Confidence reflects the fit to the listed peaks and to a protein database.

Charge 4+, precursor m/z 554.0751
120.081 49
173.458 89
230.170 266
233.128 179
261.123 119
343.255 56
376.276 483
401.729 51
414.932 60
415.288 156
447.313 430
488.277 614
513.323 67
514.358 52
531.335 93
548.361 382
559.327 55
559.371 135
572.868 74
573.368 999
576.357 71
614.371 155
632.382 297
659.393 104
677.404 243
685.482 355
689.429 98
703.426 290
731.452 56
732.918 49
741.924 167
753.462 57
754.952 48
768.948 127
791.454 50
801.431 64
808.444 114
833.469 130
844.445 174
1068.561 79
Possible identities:
* (tmt)-ISTTVGK(tmt)PYMETAK(tmt)	0.99
Mods: a TMT 6/10/11-plex tag on the N-terminus, a TMT 6/10/11-plex tag on K7 and a TMT 6/10/11-plex tag on K14
Precursor mass error: -1.5 ppm
Share of listed intensity explained: 72%
Species: Homo sapiens
Order not shown by the fragments: S2-T3, G6-K7, P8-Y9
Fragment ions:
y1	376.276
y2	447.313
y3	548.361
y4	677.404
y5	808.444
y7	1068.561
y9 2+	741.924
y10 2+	791.454
b1	343.255
b3	531.335
b4	632.382
b5	731.452
b7 2+	573.368
b9 2+	703.426
b10 2+	768.948
b11 2+	833.469
y4-H2O	659.393
y9-H2O 2+	732.918
b3-H2O	513.323
b4-H2O	614.371
int(PY-CO)	233.128
int(PY)	261.123
int(GK(tmt))	415.288
int(VGK(tmt))	514.358
cleaved tag	230.170

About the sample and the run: This one is from Homo sapiens. The study asks why semen from a short ejaculatory abstinence gives better sperm quality and IVF outcomes. Normal men gave a semen sample after 3–7 days of abstinence and a second one after 1–3 hours, and sperm proteomes and protein lysine modifications were compared between the two abstinence periods. Conditions of this sample: material: sperm from semen; clinical group: normal. Digestion enzyme: trypsin. MS2 spectra: HCD, acquired on Orbitrap Fusion.